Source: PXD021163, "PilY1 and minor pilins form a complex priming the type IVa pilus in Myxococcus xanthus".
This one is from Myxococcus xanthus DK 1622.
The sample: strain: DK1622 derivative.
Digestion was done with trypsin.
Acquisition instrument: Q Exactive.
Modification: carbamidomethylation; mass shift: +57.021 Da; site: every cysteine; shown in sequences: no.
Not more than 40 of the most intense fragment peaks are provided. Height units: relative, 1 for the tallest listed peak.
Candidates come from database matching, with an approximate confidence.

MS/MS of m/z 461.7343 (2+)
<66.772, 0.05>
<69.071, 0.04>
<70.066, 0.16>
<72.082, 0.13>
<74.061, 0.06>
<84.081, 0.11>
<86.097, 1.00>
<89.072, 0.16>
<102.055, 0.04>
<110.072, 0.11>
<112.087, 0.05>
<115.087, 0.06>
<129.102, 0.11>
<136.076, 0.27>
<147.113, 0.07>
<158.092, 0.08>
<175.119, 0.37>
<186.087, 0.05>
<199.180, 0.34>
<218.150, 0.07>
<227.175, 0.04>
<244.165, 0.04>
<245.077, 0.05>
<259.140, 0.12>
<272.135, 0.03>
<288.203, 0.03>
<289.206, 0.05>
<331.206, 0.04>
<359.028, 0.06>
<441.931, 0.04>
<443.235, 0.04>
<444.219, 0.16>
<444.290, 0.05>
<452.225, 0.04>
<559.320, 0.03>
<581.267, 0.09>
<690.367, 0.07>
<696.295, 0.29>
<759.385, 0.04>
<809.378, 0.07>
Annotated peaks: 175.119 (y1 +R), 452.225 (y3 +YN), 581.267 (y4 +E), 696.295 (y5 +D), 809.378 (y6 +I), 227.175 (b2 +II), 158.092 (y1-NH3), 272.135 (y2-NH3), 199.180 (a2), 245.077 (int. DE), 86.097 (imm. L/I), 102.055 (imm. E), 112.087 (imm. R-NH3), 136.076 (imm. Y)
Candidate: IIDEYNR
Conf.: high
Elemental formula: C40H63N11O14
Monoisotopic mass: 921.4556 Da
Error: -1.7 ppm
Intensity explained: 59%